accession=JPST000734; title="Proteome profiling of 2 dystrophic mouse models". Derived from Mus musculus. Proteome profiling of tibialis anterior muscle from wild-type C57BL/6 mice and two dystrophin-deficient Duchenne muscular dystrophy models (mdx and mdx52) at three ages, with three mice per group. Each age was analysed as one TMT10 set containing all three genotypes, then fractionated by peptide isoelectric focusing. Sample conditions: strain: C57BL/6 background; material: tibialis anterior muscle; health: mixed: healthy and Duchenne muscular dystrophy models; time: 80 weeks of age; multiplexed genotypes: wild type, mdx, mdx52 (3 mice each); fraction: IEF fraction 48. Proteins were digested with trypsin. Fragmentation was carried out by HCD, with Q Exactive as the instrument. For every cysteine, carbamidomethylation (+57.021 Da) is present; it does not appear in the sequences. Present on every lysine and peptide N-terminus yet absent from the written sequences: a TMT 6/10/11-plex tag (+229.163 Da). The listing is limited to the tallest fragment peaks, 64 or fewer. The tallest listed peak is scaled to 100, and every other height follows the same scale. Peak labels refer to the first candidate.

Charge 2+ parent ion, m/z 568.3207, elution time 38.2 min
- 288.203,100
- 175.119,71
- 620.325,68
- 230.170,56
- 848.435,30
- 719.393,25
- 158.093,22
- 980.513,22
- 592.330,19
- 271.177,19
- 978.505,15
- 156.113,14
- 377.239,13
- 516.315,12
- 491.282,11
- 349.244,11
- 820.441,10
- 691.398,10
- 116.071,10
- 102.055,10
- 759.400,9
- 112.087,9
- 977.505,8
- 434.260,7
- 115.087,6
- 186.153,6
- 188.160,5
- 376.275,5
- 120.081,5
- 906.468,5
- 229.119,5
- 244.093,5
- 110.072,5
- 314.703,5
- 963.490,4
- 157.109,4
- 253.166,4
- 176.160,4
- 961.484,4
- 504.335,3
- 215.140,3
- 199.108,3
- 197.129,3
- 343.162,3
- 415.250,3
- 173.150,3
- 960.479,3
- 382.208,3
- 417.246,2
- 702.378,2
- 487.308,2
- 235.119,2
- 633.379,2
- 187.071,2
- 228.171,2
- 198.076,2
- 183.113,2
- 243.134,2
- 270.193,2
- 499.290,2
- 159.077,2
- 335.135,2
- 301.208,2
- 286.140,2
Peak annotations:
| m/z | ion |
|---|---|
| 175.119 | y(1) |
| 288.203 | y(2) |
| 417.246 | y(3) |
| 516.315 | y(4) |
| 702.378 | y(6) |
| 759.400 | y(7) |
| 377.239 | b(1) |
| 434.260 | b(2) |
| 491.282 | b(3) |
| 620.325 | b(4) |
| 719.393 | b(5) |
| 848.435 | b(6) |
| 157.109 | y(1)-18 |
| 158.093 | y(1)-17 |
| 270.193 | y(2)-18 |
| 271.177 | y(2)-17 |
| 499.290 | y(4)-17 |
| 349.244 | a(1) |
| 592.330 | a(4) |
| 691.398 | a(5) |
| 820.441 | a(6) |
| 159.077 | int(GE-28) |
| 187.071 | int(GE) |
| 215.140 | int(EL-28) |
| 229.119 | int(EV) |
| 243.134 | int(EL) |
| 244.093 | int(GGE) |
| 286.140 | int(GEV) |
| 343.162 | int(GGEV) |
| 102.055 | immonium E |
| 112.087 | immonium R-17 |
| 120.081 | immonium F |
| 230.170 | tag ion |
First choice: FGGEVELR [firm, 99%]
Mods: only the fixed ones
Bonds covered: 7 of 7
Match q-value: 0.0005
Taxon: Mus musculus
Neutral mass: 1134.627 Da
Residues whose order the peaks leave open: none